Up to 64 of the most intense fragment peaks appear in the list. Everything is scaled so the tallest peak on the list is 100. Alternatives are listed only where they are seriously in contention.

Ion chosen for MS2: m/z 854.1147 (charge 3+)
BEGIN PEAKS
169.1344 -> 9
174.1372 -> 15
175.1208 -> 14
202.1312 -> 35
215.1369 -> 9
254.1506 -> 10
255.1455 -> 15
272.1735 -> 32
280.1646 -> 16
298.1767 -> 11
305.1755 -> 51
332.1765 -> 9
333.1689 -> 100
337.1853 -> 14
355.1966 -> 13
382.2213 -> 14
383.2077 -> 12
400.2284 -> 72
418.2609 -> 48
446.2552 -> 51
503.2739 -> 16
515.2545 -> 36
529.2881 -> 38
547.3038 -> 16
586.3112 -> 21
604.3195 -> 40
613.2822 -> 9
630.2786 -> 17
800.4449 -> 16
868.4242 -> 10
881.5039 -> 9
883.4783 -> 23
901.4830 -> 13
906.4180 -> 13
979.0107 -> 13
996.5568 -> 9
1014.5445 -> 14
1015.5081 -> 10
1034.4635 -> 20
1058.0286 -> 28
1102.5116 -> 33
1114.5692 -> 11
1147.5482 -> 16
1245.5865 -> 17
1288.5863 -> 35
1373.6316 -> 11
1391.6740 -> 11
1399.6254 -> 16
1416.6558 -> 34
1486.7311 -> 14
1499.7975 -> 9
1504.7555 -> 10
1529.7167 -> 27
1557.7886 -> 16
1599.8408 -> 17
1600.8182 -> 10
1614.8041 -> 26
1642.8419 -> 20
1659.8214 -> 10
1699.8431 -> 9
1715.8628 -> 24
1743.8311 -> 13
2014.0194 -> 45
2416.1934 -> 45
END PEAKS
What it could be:
#1 [+144.1021]-GMLTGPVTILQWSFVRDDQPR 99%
Explained intensity: 73%
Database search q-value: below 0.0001
From protein: 5-methyltetrahydropteroyltriglutamate--homocysteine methyltransferase (metE, B5ELU7)
Protein's organism: Acidithiobacillus ferrooxidans
Neutral mass: 2559.322 Da
Interpreted peaks:
BEGIN PEAKS
169.1344 -> 9 <unknown>
174.1372 -> 15 <a1>
175.1208 -> 14 <y1>
202.1312 -> 35 <b1>
215.1369 -> 9 <int. LT>
254.1506 -> 10 <int. GPV>
255.1455 -> 15 <y2-NH3>
272.1735 -> 32 <y2>
280.1646 -> 16 <int. PVT-H2O>
298.1767 -> 11 <int. PVT>
305.1755 -> 51 <a2>
332.1765 -> 9 <unknown>
333.1689 -> 100 <b2>
337.1853 -> 14 <unknown>
355.1966 -> 13 <int. TGPV>
382.2213 -> 14 <unknown>
383.2077 -> 12 <y3-NH3>
400.2284 -> 72 <y3>
418.2609 -> 48 <a3>
446.2552 -> 51 <b3>
503.2739 -> 16 <unknown>
515.2545 -> 36 <y4>
529.2881 -> 38 <b4-H2O>
547.3038 -> 16 <b4>
586.3112 -> 21 <b5-H2O>
604.3195 -> 40 <b5>
613.2822 -> 9 <unknown>
630.2786 -> 17 <y5>
800.4449 -> 16 <b7>
868.4242 -> 10 <y7-NH3>
881.5039 -> 9 <unknown>
883.4783 -> 23 <b8-H2O>
901.4830 -> 13 <b8>
906.4180 -> 13 <unknown>
979.0107 -> 13 <y16 2+>
996.5568 -> 9 <b9-H2O>
1014.5445 -> 14 <b17-H2O 2+>
1015.5081 -> 10 <y8-NH3>
1034.4635 -> 20 <unknown>
1058.0286 -> 28 <y18 2+>
1102.5116 -> 33 <y9-NH3>
1114.5692 -> 11 <y19 2+>
1147.5482 -> 16 <unknown>
1245.5865 -> 17 <unknown>
1288.5863 -> 35 <y10-NH3>
1373.6316 -> 11 <unknown>
1391.6740 -> 11 <unknown>
1399.6254 -> 16 <unknown>
1416.6558 -> 34 <y11-NH3>
1486.7311 -> 14 <unknown>
1499.7975 -> 9 <unknown>
1504.7555 -> 10 <unknown>
1529.7167 -> 27 <y12-NH3>
1557.7886 -> 16 <unknown>
1599.8408 -> 17 <unknown>
1600.8182 -> 10 <unknown>
1614.8041 -> 26 <unknown>
1642.8419 -> 20 <y13-NH3>
1659.8214 -> 10 <y13>
1699.8431 -> 9 <unknown>
1715.8628 -> 24 <unknown>
1743.8311 -> 13 <unknown>
2014.0194 -> 45 <y17>
2416.1934 -> 45 <unknown>
END PEAKS

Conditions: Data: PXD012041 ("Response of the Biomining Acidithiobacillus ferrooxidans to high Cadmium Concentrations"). The biological material was derived from Acidithiobacillus ferrooxidans ATCC 53993. Proteolytic enzyme: trypsin. The measurements were made on TripleTOF 5600.